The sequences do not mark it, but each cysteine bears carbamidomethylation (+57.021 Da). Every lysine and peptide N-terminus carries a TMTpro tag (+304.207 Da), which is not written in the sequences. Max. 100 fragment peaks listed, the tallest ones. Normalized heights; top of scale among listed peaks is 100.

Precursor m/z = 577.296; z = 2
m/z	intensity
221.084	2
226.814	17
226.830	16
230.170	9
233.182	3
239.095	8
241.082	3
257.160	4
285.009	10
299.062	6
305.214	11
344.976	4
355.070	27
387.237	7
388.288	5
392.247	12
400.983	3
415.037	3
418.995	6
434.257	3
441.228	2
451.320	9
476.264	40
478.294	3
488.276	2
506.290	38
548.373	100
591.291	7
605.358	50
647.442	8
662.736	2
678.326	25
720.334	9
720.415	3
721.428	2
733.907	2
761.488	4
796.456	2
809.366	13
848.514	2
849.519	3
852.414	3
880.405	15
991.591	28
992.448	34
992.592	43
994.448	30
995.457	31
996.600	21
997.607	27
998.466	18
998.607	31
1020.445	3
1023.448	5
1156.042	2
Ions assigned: y2-NH3 = 257.160, intact tag = 305.214, b1 = 434.257, y4 = 476.264, y5 = 591.291, b3 = 678.326, y6 = 720.334, b4 = 809.366, a5 = 852.414, b5 = 880.405
Likeliest peptide: EEDMAVR (0.99)
Calculated monoisotopic mass: 1152.5770 Da
Share of listed intensity explained: 17%
Bonds covered: 5 of 6
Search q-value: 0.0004
Protein: Cytochrome c domain-containing protein (Bd1159, Q6MNS8)
Protein positions: 158-164
Neutral mass: 1152.577 Da

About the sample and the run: The sample was sourced from Bdellovibrio bacteriovorus HD100. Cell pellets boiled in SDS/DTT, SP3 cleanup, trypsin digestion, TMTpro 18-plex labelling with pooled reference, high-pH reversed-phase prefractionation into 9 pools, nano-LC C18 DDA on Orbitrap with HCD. Recorded for this sample: strain: HD100 and K-12 MG1655; material: cell pellet; genotype: wild type; medium: Ca/HEPES buffer. The protease here was trypsin. The mass spectrometer used for acquisition was Orbitrap Fusion Lumos.